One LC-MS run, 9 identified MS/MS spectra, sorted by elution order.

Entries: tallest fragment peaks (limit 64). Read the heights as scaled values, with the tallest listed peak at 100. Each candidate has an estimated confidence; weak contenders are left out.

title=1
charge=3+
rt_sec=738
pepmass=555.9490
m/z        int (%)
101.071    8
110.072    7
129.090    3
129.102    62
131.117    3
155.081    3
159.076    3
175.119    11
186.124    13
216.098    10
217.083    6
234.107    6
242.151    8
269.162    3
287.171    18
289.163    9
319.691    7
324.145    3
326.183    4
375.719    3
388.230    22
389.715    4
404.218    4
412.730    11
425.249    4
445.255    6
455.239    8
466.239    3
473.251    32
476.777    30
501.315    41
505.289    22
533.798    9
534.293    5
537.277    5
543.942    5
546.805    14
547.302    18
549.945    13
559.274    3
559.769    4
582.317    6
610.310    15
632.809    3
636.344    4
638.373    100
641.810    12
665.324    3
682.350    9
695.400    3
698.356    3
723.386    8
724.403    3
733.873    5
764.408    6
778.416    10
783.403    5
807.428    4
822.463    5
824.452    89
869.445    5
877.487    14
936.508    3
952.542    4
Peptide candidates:
  QAALFQSHTPHEATK (high)
Modifications: none; Mass error: -1.1 ppm; Bond coverage: 5 of 14; Residues whose order the peaks leave open: Q1-A2, F5-H8, P10-K15
Annotation: [(101.071, "a1"), (110.072, "Imm-H"), (129.102, "y1-H2O"), (549.945, "precursor-H2O^3"), (559.274, "y10-H2O^2"), (559.769, "y10-NH3^2"), (632.809, "y11-H2O^2"), (641.810, "y11^2"), (665.324, "y6-NH3"), (682.350, "y6"), (698.356, "y12^2"), (733.873, "y13^2"), (783.403, "y7")]
Another precursor seems to contribute: TGKWHLVNR/2 at m/z 555.82, with b2 159.076, y1 175.119, b3 287.171, y2 289.163, y3 388.230, b4 473.251, y4 501.315, b5 610.310, y5 638.373, b7 822.463, y6 824.452, b8 936.508, y7 952.542

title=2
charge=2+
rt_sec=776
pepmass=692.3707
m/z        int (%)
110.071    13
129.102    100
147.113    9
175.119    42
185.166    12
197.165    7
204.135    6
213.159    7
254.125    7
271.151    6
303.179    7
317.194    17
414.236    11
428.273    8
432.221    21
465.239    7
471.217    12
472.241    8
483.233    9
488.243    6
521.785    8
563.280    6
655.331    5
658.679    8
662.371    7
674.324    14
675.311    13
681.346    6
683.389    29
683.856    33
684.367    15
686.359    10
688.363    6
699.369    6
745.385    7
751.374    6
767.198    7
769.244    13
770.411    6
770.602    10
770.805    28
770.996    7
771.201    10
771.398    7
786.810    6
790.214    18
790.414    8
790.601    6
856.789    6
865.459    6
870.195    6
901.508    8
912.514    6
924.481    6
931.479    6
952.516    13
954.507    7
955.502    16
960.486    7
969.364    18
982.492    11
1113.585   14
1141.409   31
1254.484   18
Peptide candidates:
  NRPDLKLDEAGR (high)
Modifications: none; Mass error: +0.2 ppm; Bond coverage: 5 of 11; Residues whose order the peaks leave open: N1-R2, P3-D4, L5-D8, A10-G11
Annotation: [(175.119, "y1"), (254.125, "b2-NH3"), (271.151, "b2"), (303.179, "y3"), (432.221, "y4"), (483.233, "b4"), (683.856, "precursor-NH3^2"), (770.411, "y7-H2O"), (771.398, "y7-NH3"), (901.508, "y8"), (952.516, "b8"), (1113.585, "y10")]

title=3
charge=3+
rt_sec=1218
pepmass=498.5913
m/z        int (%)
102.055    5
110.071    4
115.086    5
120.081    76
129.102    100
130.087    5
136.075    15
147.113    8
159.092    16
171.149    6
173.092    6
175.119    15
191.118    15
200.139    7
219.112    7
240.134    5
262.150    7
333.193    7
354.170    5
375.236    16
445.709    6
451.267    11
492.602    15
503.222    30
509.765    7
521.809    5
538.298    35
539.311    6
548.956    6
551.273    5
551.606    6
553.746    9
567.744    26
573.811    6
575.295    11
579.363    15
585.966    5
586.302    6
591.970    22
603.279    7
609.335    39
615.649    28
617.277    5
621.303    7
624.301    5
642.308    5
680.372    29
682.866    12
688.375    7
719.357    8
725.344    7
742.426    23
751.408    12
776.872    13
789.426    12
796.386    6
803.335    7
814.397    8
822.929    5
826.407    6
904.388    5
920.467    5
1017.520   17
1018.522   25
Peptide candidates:
  EKPDTATAAAYLSR (very high)
Modifications: none; Mass error: -0.1 ppm; Bond coverage: 9 of 13; Residues whose order the peaks leave open: K2-A6
Annotation: [(102.055, "a1"), (136.075, "Imm-Y"), (175.119, "y1"), (240.134, "b2-H2O"), (262.150, "y2"), (375.236, "y3"), (538.298, "y4"), (609.335, "y5"), (624.301, "b6-H2O"), (642.308, "b6"), (680.372, "y6"), (682.866, "y13^2"), (725.344, "b7-H2O"), (751.408, "y7"), (796.386, "b8-H2O"), (814.397, "b8")]
Another precursor seems to contribute: KFAKPMTLNQWK/3 at m/z 497.94, with y1 147.113, y2 333.193, y4 575.295, y5 688.375, y6 789.426, y7 920.467, y8 1017.520

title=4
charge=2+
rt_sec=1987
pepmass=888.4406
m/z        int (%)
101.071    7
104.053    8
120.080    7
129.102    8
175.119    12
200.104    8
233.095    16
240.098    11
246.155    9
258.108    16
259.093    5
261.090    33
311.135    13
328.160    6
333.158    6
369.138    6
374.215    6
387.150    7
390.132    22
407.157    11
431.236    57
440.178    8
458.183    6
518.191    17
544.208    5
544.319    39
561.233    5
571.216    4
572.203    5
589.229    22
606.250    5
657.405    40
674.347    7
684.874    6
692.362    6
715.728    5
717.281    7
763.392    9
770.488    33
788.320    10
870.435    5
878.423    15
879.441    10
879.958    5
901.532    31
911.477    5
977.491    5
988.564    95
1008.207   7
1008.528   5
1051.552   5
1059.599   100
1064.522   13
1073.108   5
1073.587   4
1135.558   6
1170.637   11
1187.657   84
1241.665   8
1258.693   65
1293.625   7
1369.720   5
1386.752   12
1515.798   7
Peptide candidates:
  MEEQAQASMLLLGQAR (very high)
Modifications: none; Mass error: -2.2 ppm; Bond coverage: 14 of 15; Residues whose order the peaks leave open: M1-E2
Annotation: [(101.071, "Imm-Q"), (104.053, "Imm-M"), (175.119, "y1"), (200.104, "internal-QA"), (233.095, "a2"), (240.098, "internal-EQ-H2O"), (246.155, "y2"), (258.108, "internal-EQ"), (259.093, "internal-EE"), (261.090, "b2"), (328.160, "internal-QAQ"), (369.138, "internal-EEQ-H2O"), (374.215, "y3"), (387.150, "internal-EEQ"), (390.132, "b3"), (431.236, "y4"), (518.191, "b4"), (544.319, "y5"), (561.233, "a5"), (571.216, "b5-H2O"), (572.203, "b5-NH3"), (589.229, "b5"), (657.405, "y6"), (684.874, "y13-H2O^2"), (717.281, "b6"), (770.488, "y7"), (788.320, "b7"), (879.441, "precursor-H2O^2"), (901.532, "y8"), (988.564, "y9"), (1059.599, "y10"), (1170.637, "y11-NH3"), (1187.657, "y11"), (1241.665, "y12-NH3"), (1258.693, "y12"), (1369.720, "y13-NH3"), (1386.752, "y13"), (1515.798, "y14")]

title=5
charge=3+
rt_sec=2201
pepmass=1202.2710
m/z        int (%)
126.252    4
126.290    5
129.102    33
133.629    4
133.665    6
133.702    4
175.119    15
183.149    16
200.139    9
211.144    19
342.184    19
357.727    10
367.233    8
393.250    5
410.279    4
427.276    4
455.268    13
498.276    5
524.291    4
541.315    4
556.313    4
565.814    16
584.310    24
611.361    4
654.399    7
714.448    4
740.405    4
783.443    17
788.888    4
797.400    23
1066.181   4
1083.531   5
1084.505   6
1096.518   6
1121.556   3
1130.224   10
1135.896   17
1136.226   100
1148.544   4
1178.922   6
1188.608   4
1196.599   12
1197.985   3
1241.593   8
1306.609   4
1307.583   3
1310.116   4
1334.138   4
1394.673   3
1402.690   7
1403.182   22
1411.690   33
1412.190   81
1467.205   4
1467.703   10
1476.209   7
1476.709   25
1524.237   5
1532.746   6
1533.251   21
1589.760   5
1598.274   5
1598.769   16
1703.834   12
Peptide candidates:
  AKPIMLEPIMSVEASTPTDYQGDIMGDLNRRR (high)
Modifications: none; Mass error: +1.8 ppm; Bond coverage: 11 of 31; Residues whose order the peaks leave open: A1-K2, P3-I4, P8-I9, M10-E13, A14-D19, Y20-D23, I24-D27, L28-R31
Annotation: [(175.119, "y1"), (200.139, "b2"), (342.184, "internal-PIM"), (357.727, "y5^2"), (393.250, "b4-NH3"), (410.279, "b4"), (455.268, "internal-PIML"), (524.291, "b5-NH3"), (541.315, "b5"), (565.814, "y9^2"), (584.310, "internal-PIMLE"), (654.399, "b6"), (714.448, "y5"), (783.443, "b7"), (788.888, "y13-NH3^2"), (797.400, "y13^2"), (1083.531, "y19^2"), (1135.896, "y30^3"), (1196.599, "precursor-NH3^3"), (1306.609, "y23^2"), (1402.690, "y25-H2O^2"), (1403.182, "y25-NH3^2"), (1411.690, "y25^2"), (1412.190, "y25^2 isotope"), (1467.205, "y26-H2O^2"), (1467.703, "y26-NH3^2"), (1476.209, "y26^2"), (1524.237, "y27-NH3^2"), (1532.746, "y27^2"), (1533.251, "y27^2 isotope"), (1589.760, "y28-NH3^2"), (1598.274, "y28^2"), (1598.769, "y28^2 isotope")]

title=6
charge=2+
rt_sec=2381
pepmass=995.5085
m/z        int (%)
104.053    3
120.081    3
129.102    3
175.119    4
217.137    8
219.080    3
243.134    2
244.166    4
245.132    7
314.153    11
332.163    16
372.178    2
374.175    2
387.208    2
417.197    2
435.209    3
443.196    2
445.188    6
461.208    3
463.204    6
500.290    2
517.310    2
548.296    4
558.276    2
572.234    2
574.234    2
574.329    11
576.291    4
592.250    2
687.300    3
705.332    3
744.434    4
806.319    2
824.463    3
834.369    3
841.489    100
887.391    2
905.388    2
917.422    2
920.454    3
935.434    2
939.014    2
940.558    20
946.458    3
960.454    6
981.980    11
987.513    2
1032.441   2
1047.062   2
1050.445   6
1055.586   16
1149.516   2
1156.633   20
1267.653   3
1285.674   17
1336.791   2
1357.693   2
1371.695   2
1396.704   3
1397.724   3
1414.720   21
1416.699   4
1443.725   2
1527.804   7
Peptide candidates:
  MLSMLEETDVPGLGTQLR (very high)
Modifications: none; Mass error: +5.7 ppm; Bond coverage: 13 of 17; Residues whose order the peaks leave open: M1-L2, G12-L13, T15-L17
Annotation: [(104.053, "Imm-M"), (175.119, "y1"), (217.137, "a2"), (219.080, "internal-SM"), (243.134, "internal-LE"), (245.132, "b2"), (314.153, "b3-H2O"), (332.163, "b3"), (372.178, "internal-LEE"), (374.175, "internal-MLE"), (435.209, "a4"), (445.188, "b4-H2O"), (461.208, "internal-SMLE"), (463.204, "b4"), (517.310, "y4"), (548.296, "a5"), (558.276, "b5-H2O"), (574.329, "y5"), (576.291, "b5"), (705.332, "b6"), (744.434, "y7"), (824.463, "y8-NH3"), (834.369, "b7"), (841.489, "y8"), (940.558, "y9"), (1032.441, "b9-H2O"), (1050.445, "b9"), (1055.586, "y10"), (1149.516, "b10"), (1156.633, "y11"), (1267.653, "y12-H2O"), (1285.674, "y12"), (1396.704, "y13-H2O"), (1414.720, "y13"), (1527.804, "y14")]

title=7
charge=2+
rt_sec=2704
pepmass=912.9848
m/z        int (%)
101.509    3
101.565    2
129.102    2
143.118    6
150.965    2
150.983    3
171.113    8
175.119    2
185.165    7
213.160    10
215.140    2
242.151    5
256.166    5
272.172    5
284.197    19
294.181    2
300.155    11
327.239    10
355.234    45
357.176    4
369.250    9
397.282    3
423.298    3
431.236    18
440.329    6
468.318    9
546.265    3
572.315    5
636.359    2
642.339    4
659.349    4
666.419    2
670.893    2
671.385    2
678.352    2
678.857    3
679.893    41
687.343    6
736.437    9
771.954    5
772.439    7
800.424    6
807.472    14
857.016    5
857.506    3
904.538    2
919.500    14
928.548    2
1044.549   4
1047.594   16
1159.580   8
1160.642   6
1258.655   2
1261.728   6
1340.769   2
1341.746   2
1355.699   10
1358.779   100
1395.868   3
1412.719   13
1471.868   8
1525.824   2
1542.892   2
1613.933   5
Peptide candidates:
  GIEIGPVDMLIDSNVPR (very high)
Modifications: none; Mass error: +5.4 ppm; Bond coverage: 12 of 16; Residues whose order the peaks leave open: G1-I2, M9-L10, S13-V15
Annotation: [(143.118, "a2"), (171.113, "b2"), (175.119, "y1"), (272.172, "y2"), (300.155, "b3"), (572.315, "y5"), (678.352, "y12^2"), (678.857, "y12^2 isotope"), (687.343, "y6"), (800.424, "y7"), (1044.549, "y9"), (1159.580, "y10"), (1258.655, "y11"), (1355.699, "y12"), (1412.719, "y13")]
Another precursor seems to contribute: IVAALPTIKFLLDQGAR/2 at m/z 913.55, with b2 213.160, b3 284.197, b4 355.234, y4 431.236, b5 468.318, y5 546.265, y6 659.349, b7 666.419, y8 919.500, y9 1047.594, y11 1261.728, y12 1358.779, b13 1395.868, y13 1471.868, y14 1542.892, y15 1613.933

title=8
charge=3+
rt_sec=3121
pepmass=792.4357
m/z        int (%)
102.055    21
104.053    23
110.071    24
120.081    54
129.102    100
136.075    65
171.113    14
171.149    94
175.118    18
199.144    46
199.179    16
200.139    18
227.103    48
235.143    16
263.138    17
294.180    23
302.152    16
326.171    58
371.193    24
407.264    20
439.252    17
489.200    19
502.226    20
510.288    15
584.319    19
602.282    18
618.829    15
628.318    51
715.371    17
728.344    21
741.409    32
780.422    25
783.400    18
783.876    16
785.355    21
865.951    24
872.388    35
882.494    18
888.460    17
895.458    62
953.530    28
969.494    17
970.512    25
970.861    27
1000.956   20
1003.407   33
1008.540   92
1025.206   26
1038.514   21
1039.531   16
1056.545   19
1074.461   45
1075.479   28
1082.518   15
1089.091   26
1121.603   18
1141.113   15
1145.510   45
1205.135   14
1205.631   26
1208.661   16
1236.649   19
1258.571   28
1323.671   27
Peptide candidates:
  VVGDVGKAGVAVDSILDMEILFK (very high)
Modifications: none; Mass error: +1.5 ppm; Bond coverage: 11 of 22; Residues whose order the peaks leave open: G3-D4, V5-V10, S14-I15, M18-I20, F22-K23
Annotation: [(102.055, "Imm-E"), (104.053, "Imm-M"), (120.081, "Imm-F"), (129.102, "y1-H2O"), (171.149, "a2"), (199.144, "b2"), (294.180, "y2"), (371.193, "b4"), (407.264, "y3"), (489.200, "internal-LDME"), (584.319, "b13^2"), (618.829, "b14-H2O^2"), (780.422, "y6"), (882.494, "b10"), (895.458, "y7"), (953.530, "b11"), (1008.540, "y8"), (1089.091, "y21^2"), (1208.661, "y10"), (1236.649, "b14-H2O"), (1323.671, "y11")]

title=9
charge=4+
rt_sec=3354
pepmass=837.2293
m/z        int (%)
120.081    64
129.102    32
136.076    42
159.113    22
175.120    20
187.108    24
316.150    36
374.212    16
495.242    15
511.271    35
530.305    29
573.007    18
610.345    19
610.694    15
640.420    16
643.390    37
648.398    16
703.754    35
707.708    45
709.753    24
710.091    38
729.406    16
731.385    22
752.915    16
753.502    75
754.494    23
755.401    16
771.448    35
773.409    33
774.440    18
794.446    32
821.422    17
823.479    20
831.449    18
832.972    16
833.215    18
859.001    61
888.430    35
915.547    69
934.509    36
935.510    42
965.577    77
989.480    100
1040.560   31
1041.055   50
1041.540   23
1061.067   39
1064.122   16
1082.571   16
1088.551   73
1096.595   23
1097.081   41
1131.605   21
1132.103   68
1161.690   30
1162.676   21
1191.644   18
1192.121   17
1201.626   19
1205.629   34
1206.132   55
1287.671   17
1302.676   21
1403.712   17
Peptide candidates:
  RIAVVTIPDPVKGEAVALLTTLVTDYVHQAR (very high)
Modifications: none; Mass error: +1.8 ppm; Bond coverage: 18 of 30; Residues whose order the peaks leave open: R1-T6, P8-D9, P10-V11, K12-V16, Q29-A30
Annotation: [(136.076, "Imm-Y"), (175.120, "y1"), (316.150, "internal-VTD"), (374.212, "y3"), (495.242, "y8^2"), (511.271, "y4"), (573.007, "b17^3"), (610.345, "y5"), (610.694, "b18^3"), (640.420, "b6"), (648.398, "b19^3"), (753.502, "b7"), (773.409, "y6"), (794.446, "y22^3"), (823.479, "b16^2"), (832.972, "precursor-NH3^4"), (859.001, "b17^2"), (888.430, "y7"), (915.547, "b18^2"), (965.577, "b9"), (989.480, "y8"), (1064.122, "b21-H2O^2"), (1088.551, "y9"), (1161.690, "b11"), (1201.626, "y10"), (1302.676, "y11"), (1403.712, "y12")]

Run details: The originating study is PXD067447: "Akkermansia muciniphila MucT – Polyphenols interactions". Organism(s): Akkermansia muciniphila ATCC BAA-835. Sample conditions: strain: MucT (ATCC BAA-835); material: cells; medium: basal medium; treatment: vehicle control; time: 12 h. Enzyme used for proteolysis: trypsin. Instrument = Orbitrap Exploris 480; fragmentation = HCD.